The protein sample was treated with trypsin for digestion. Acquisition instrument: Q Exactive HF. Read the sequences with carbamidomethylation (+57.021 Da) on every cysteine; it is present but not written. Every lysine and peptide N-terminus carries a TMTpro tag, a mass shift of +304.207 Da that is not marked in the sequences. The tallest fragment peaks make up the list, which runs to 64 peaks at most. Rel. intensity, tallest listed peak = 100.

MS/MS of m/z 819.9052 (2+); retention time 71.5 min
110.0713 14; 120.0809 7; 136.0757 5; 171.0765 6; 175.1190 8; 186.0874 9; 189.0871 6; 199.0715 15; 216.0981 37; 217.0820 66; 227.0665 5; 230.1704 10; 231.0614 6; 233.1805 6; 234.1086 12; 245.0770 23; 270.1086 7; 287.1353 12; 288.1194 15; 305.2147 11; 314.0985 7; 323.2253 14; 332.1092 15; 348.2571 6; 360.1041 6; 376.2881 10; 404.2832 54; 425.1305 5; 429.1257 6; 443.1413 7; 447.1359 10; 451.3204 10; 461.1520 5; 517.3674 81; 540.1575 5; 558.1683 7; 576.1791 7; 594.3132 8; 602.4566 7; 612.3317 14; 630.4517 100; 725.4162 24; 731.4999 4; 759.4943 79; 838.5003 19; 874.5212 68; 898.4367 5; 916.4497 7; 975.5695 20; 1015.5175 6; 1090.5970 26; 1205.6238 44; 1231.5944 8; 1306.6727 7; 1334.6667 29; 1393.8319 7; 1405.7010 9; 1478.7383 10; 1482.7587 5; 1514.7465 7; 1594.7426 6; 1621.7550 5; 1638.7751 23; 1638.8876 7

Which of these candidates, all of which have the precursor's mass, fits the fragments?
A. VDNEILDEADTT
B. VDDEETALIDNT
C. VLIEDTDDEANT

Final answer: C, VLIEDTDDEANT. Looking at matched b and y ions, we get 1 for A, 3 for B and 11 for C.

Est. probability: 0.99
Fragment matches: int(AN) at 186.0874, y2-H2O at 216.0981, y2-NH3 at 217.0820, int(ED-H2O) at 227.0665, int(DD) at 231.0614, y2 at 234.1086, int(ED) at 245.0770, y3-H2O at 287.1353, y3-NH3 at 288.1194, intact tag at 305.2147, int(DTD-H2O) at 314.0985, int(DTD) at 332.1092, int(DDE) at 360.1041, a1 at 376.2881, b1 at 404.2832, int(DTDD) at 447.1359, int(EDTD) at 461.1520, b2 at 517.3674, a3 at 602.4566, b3 at 630.4517, a4 at 731.4999, b4 at 759.4943, b5 at 874.5212, b6 at 975.5695, b7 at 1090.5970, b8 at 1205.6238, a9 at 1306.6727, b9 at 1334.6667, b10 at 1405.7010